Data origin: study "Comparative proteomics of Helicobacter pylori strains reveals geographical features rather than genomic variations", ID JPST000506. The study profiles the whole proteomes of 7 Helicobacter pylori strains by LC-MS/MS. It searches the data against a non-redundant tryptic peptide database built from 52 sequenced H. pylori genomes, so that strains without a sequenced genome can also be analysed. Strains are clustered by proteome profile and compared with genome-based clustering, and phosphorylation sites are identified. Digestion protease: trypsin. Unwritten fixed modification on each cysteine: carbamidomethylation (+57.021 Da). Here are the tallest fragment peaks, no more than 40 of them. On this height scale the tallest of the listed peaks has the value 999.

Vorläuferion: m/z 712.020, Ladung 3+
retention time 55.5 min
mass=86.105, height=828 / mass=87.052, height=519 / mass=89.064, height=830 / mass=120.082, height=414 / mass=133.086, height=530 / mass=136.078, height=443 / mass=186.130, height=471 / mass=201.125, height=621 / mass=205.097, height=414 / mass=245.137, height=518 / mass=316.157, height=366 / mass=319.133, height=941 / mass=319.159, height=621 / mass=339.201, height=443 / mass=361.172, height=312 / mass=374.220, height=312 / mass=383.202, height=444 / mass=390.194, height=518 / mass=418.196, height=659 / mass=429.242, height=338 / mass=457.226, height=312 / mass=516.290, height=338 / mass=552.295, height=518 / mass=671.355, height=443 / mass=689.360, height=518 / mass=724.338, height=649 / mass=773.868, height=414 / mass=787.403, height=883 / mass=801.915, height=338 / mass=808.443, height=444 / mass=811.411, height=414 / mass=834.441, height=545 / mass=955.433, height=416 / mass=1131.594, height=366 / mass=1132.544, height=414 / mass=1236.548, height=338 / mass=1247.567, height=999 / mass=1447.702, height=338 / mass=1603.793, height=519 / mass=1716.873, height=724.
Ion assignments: 120.08 is imm F, 205.10 is b(2), 724.34 is y(12) 2+, 773.87 is y(13) 2+, 1132.54 is y(9), 1247.57 is y(10), 1447.70 is y(12), 1603.79 is y(14), 1716.87 is y(15)
Potential peptides:
1. GFNVIGVSIDSEQ[+0.9840]VHFAWK	weak
Observed mass: 2133.038 Da